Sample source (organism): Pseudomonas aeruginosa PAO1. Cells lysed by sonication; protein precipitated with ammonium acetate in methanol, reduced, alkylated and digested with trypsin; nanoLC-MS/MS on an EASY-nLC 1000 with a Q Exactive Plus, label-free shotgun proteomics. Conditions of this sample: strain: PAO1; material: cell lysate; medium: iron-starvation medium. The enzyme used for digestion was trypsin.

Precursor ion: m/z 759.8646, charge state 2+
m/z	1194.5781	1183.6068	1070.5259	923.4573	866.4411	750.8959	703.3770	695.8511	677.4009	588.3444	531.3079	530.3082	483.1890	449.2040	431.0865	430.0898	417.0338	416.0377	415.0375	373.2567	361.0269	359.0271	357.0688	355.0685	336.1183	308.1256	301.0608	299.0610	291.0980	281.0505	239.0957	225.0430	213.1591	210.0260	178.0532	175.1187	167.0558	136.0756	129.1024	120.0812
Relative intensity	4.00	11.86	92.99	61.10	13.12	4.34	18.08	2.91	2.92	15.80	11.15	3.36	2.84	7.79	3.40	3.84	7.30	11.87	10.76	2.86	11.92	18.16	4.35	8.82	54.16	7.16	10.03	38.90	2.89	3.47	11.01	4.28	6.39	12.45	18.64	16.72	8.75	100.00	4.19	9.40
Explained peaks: 175.1187 is y1 +R; 373.2567 is y3 +VV; 588.3444 is y5 +SQ; 703.3770 is y6 +D; 866.4411 is y7 +Y; 923.4573 is y8 +G; 1070.5259 is y9 +F; 1183.6068 is y10 +I; 336.1183 is b3 +DGY; 449.2040 is b4 +I; 308.1256 is a3; 483.1890 is FGYD internal; 120.0812 is imm. F; 136.0756 is imm. Y
Candidate sequences:
#1 DGYIFGYDSQVVR [confident, 99%]
PTMs: none
Formula: C69H99N17O22
Monoisotopic mass: 1517.7151 Da
Precursor mass error: -0.3 ppm